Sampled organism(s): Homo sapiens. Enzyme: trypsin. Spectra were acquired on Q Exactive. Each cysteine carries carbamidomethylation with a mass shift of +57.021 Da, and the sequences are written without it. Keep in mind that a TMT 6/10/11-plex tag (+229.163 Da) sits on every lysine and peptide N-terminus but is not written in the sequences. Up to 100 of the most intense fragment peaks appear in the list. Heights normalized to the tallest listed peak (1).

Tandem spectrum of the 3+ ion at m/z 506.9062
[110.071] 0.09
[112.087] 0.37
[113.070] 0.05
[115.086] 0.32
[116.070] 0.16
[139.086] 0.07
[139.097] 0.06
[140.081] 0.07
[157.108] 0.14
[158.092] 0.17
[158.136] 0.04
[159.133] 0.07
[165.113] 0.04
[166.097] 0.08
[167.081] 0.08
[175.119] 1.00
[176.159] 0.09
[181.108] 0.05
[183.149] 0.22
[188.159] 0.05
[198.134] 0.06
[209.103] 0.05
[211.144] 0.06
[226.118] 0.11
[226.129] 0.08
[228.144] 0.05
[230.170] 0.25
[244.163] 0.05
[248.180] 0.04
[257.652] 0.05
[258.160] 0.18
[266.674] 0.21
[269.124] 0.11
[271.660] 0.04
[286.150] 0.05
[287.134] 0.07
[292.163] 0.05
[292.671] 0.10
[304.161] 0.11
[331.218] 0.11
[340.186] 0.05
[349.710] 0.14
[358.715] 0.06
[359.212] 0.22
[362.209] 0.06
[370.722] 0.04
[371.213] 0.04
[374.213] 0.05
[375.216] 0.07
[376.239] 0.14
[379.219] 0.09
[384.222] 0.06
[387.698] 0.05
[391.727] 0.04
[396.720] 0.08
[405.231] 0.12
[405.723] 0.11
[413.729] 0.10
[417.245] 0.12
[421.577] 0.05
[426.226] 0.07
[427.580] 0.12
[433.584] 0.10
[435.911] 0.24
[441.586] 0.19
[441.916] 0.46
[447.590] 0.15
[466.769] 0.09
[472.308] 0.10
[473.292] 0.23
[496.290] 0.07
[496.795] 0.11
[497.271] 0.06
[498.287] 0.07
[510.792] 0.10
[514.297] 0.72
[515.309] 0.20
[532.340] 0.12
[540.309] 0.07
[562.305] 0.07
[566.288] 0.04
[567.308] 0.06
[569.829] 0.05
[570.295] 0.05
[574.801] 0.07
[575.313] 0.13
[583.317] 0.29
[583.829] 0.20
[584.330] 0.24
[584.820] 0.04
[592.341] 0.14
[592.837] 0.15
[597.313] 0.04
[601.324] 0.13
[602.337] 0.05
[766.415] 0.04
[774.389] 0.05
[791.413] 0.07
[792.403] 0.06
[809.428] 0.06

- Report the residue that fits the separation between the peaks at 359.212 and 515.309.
  The gap comes to 156.097. The residue that fits is arginine (R), residue mass 156.101.

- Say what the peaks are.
  112.09 (immonium R-NH3), 157.11 (y1-H2O+), 158.09 (y1-NH3+), 175.12 (y1+), 230.17 (whole tag), 257.65 (y4++), 258.16 (b2++), 286.15 (y2-H2O+), 287.13 (y2-NH3+), 292.16 (y5-H3PO4++), 292.67 (b3-H3PO4++), 304.16 (y2+), 331.22 (a1+), 340.19 (internal PIE), 359.21 (b1+), 370.72 (b4-H3PO4++), 417.25 (y3+), 496.29 (y4-H2O+), 497.27 (y4-NH3+), 498.29 (b2-NH3+), 514.30 (y4+), 515.31 (b2+), 583.32 (y5-H3PO4+), 584.33 (b3-H3PO4+)

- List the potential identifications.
  1. ERS(ph)RS(ph)PIER, 99%